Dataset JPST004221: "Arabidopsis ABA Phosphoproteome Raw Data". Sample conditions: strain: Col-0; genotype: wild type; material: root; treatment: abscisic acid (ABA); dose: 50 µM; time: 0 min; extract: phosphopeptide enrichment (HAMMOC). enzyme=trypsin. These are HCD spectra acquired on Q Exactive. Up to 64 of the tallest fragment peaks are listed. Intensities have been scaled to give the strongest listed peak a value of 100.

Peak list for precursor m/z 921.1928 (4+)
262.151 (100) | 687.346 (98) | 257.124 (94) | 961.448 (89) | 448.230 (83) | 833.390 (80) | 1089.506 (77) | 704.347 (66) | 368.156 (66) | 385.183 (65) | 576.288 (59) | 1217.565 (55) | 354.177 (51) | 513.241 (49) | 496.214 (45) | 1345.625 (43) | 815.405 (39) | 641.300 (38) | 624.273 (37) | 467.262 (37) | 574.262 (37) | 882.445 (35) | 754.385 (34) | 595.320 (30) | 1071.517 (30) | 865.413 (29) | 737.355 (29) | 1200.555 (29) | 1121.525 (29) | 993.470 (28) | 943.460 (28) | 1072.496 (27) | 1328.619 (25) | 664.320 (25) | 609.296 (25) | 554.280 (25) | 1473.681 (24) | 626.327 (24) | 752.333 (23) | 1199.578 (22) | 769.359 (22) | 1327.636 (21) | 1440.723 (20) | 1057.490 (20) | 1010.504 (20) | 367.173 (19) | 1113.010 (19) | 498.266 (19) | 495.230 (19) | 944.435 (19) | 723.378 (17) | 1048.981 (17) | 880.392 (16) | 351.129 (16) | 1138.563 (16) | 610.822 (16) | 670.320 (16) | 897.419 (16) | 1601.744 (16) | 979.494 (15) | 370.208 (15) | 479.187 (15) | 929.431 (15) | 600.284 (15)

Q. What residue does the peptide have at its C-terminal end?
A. It is arginine (R).

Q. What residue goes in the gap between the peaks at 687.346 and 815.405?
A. Gap: 128.059 | Match: glutamine (Q) | Residue mass: 128.059

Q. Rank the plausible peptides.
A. GYPQQIQQQQQLQQQQQQQQQQQEQQWSR
Chance of being right: 0.99

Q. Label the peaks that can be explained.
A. 262.151 -> y(2), 687.346 -> b(6), 257.124 -> int. QQ, 961.448 -> y(7), 448.230 -> y(3), 833.390 -> y(6), 1089.506 -> y(8), 704.347 -> y(5), 385.183 -> int. QQQ, 576.288 -> y(4), 1217.565 -> y(9), 354.177 -> int. PQQ, 513.241 -> int. QQQQ, 1345.625 -> y(10), 815.405 -> b(7), 467.262 -> int. PQQI, 574.262 -> b(5), 595.320 -> int. PQQIQ, 1071.517 -> b(9), 1121.525 -> y(17)++, 993.470 -> y(15)++, 943.460 -> b(8), 1473.681 -> y(11), 1199.578 -> b(10), 1327.636 -> b(11), 1440.723 -> b(12), 1057.490 -> y(16)++, 1113.010 -> y(17)-NH3++, 498.266 -> int. QQIQ, 723.378 -> int. PQQIQQ, 1048.981 -> y(16)-NH3++, 670.320 -> b(6)-NH3, 1601.744 -> y(12), 370.208 -> int. QQI, 929.431 -> y(14)++, 600.284 -> y(9)-H2O++

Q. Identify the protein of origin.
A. DEAD-box ATP-dependent RNA helicase 6 (RH6, Q94BV4), residues 71 to 99; the same sequence is also encoded elsewhere (other genes: 1).

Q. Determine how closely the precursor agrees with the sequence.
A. Expected m/z 921.1930; deviation -0.2 ppm.

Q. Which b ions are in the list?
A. b5, b6, b7, b8, b9, b10, b11 and b12.